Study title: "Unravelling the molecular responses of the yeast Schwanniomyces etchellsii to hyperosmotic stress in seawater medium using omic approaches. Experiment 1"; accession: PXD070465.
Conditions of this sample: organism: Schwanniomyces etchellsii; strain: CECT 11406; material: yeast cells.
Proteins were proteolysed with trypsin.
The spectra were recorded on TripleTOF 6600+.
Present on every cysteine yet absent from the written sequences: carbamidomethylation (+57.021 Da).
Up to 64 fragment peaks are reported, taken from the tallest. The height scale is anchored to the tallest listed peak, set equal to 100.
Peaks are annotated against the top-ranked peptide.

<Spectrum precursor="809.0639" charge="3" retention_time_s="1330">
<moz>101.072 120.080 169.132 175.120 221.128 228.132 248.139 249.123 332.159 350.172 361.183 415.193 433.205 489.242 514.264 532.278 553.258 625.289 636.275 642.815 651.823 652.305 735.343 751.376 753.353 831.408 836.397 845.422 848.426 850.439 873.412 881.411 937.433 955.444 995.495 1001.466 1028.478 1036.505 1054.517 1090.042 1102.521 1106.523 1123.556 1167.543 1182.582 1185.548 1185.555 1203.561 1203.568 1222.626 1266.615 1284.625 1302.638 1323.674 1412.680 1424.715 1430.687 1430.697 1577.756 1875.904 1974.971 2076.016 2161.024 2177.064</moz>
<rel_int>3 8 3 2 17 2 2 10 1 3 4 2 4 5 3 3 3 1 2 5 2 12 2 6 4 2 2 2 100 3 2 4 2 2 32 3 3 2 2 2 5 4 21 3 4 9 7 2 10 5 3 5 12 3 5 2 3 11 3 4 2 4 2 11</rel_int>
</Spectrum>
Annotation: 175.120 (y1 +R), 361.183 (y3 +GE), 489.242 (y4 +Q), 652.305 (y5 +Y), 751.376 (y6 +V), 848.426 (y7 +P), 995.495 (y8 +F), 1123.556 (y9 +Q), 1222.626 (y10 +V), 1323.674 (y11 +T), 1424.715 (y12 +T), 845.422 (y14++ +HQ), 1875.904 (y16 +AD), 1974.971 (y17 +V), 2076.016 (y18 +T), 2177.064 (y19 +T), 249.123 (b2 +TF), 350.172 (b3 +T), 873.412 (b8), 1001.466 (b9 +Q), 1102.521 (b10 +T), 1203.561 (b11 +T), 1302.638 (b12 +V), 651.823 (b12++), 1430.687 (b13 +Q), 1577.756 (b14 +F), 831.408 (y7-NH3), 1106.523 (y9-NH3), 332.159 (b3-H2O), 433.205 (b4-H2O), 532.278 (b5-H2O), 1185.555 (b11-H2O), 1284.625 (b12-H2O), 642.815 (b12-H2O++), 1412.680 (b13-H2O), 221.128 (a2), 228.132 (int(VQ)), 101.072 (imm. Q), 120.080 (imm. F)
First choice: TFTTVADHQTTVQFPVYQGER (prob. 99%)
Mods: none | Elemental formula: C108H161N29O35 | Precursor error: -0.5 ppm | Bonds covered: 17 of 20 | Neutral mass: 2424.170 Da | Stretches of unproven order: T1-F2, A6-D7, G19-E20